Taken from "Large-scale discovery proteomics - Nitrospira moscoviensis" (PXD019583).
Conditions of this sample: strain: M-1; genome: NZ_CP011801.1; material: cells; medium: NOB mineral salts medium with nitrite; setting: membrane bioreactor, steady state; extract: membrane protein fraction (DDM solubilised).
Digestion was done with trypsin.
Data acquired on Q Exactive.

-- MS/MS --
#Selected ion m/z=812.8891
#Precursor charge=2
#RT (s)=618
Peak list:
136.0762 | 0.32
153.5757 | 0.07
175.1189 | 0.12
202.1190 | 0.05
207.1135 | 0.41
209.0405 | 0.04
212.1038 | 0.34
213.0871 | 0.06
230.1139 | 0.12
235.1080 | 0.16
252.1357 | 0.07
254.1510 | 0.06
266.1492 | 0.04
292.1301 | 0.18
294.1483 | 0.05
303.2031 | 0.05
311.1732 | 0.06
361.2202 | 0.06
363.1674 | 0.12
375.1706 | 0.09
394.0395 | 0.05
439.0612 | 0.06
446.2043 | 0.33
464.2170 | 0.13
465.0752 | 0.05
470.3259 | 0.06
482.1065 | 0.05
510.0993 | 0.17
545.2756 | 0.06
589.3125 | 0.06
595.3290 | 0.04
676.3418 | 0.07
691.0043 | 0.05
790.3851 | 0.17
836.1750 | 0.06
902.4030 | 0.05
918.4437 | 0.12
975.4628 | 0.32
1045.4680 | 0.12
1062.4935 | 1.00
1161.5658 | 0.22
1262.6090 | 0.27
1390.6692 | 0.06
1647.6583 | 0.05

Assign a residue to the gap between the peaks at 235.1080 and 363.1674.
They sit 128.0594 apart, and that matches glutamine (Q) (residue mass 128.0586).

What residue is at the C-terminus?
Arginine [R].

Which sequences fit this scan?
AYQTVSGQNSNNSVR - high

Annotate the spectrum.
136.0762 (imm. Y), 175.1189 (y1), 202.1190 (int. QT-28), 207.1135 (a2), 212.1038 (int. QT-18), 230.1139 (int. QT), 235.1080 (b2), 292.1301 (int. YQ), 361.2202 (y3), 363.1674 (b3), 446.2043 (b4-18), 464.2170 (b4), 545.2756 (b5-18), 589.3125 (y5), 676.3418 (y6), 790.3851 (y7), 918.4437 (y8), 975.4628 (y9), 1045.4680 (y10-17), 1062.4935 (y10), 1161.5658 (y11), 1262.6090 (y12), 1390.6692 (y13)

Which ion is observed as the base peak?
m/z 1062.4935 is identified as y10, representing the last 10 residues (SGQNSNNSVR), charge 1+.

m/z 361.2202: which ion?
The annotation at m/z 361.2202 is y3, which stands for the last 3 residues (SVR), charge 1+.

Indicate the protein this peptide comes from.
Vitamin B12-dependent ribonucleotide reductase (nrdJ, A0A0K2GCN6), residues 374 to 388.

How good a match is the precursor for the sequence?
Computed m/z 812.8873, giving +2.2 ppm error.